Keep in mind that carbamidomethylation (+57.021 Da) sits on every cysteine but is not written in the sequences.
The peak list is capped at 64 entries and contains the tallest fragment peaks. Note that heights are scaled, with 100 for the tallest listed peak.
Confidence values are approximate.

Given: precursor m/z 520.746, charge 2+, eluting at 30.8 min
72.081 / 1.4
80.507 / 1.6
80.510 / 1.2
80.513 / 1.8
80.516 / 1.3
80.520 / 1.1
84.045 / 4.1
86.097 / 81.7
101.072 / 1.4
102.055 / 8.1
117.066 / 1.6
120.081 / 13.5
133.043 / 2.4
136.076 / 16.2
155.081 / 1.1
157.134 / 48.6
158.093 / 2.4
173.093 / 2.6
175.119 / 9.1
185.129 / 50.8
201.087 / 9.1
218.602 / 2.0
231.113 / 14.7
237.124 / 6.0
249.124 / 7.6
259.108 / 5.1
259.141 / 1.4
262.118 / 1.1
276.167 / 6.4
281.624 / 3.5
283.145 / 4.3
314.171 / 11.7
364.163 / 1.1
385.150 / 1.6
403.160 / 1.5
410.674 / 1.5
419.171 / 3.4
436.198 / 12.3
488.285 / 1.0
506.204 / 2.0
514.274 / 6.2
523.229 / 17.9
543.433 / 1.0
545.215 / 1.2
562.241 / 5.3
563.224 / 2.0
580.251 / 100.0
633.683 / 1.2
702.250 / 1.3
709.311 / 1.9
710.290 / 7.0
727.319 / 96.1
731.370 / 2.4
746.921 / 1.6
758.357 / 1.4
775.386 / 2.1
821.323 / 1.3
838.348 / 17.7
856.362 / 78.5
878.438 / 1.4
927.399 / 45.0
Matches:
1. LAEFGSCTR, 50%
2. IAEFGSCTR, 50%
The sequence fits with Ile and with Leu.
Measured neutral mass: 1039.477 Da
Assigned peaks (top candidate):
72.081 / 1.4 ?
80.507 / 1.6 ?
80.510 / 1.2 ?
80.513 / 1.8 ?
80.516 / 1.3 ?
80.520 / 1.1 ?
84.045 / 4.1 imm(E-H2O)
86.097 / 81.7 imm(L/I)
101.072 / 1.4 ?
102.055 / 8.1 imm(E)
117.066 / 1.6 ?
120.081 / 13.5 imm(F)
133.043 / 2.4 imm(C(cam))
136.076 / 16.2 ?
155.081 / 1.1 ?
157.134 / 48.6 a2
158.093 / 2.4 y1-NH3
173.093 / 2.6 internal AE-CO
175.119 / 9.1 y1
185.129 / 50.8 b2
201.087 / 9.1 internal AE
218.602 / 2.0 ?
231.113 / 14.7 ?
237.124 / 6.0 ?
249.124 / 7.6 ?
259.108 / 5.1 ?
259.141 / 1.4 y2-NH3
262.118 / 1.1 y4++
276.167 / 6.4 y2
281.624 / 3.5 y5-H2O++
283.145 / 4.3 ?
314.171 / 11.7 b3
364.163 / 1.1 y6++
385.150 / 1.6 ?
403.160 / 1.5 ?
410.674 / 1.5 ?
419.171 / 3.4 y3-NH3
436.198 / 12.3 y3
488.285 / 1.0 ?
506.204 / 2.0 y4-NH3
514.274 / 6.2 ?
523.229 / 17.9 y4
543.433 / 1.0 ?
545.215 / 1.2 ?
562.241 / 5.3 y5-H2O
563.224 / 2.0 y5-NH3
580.251 / 100.0 y5
633.683 / 1.2 ?
702.250 / 1.3 ?
709.311 / 1.9 y6-H2O
710.290 / 7.0 y6-NH3
727.319 / 96.1 y6
731.370 / 2.4 ?
746.921 / 1.6 ?
758.357 / 1.4 ?
775.386 / 2.1 ?
821.323 / 1.3 ?
838.348 / 17.7 y7-H2O
856.362 / 78.5 y7
878.438 / 1.4 ?
927.399 / 45.0 y8

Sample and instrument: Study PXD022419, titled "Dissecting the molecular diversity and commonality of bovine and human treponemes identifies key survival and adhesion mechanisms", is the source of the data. Recorded for this sample: organism: Treponema phagedenis; material: cell pellet. The protease used was trypsin. Spectra were acquired on Q Exactive.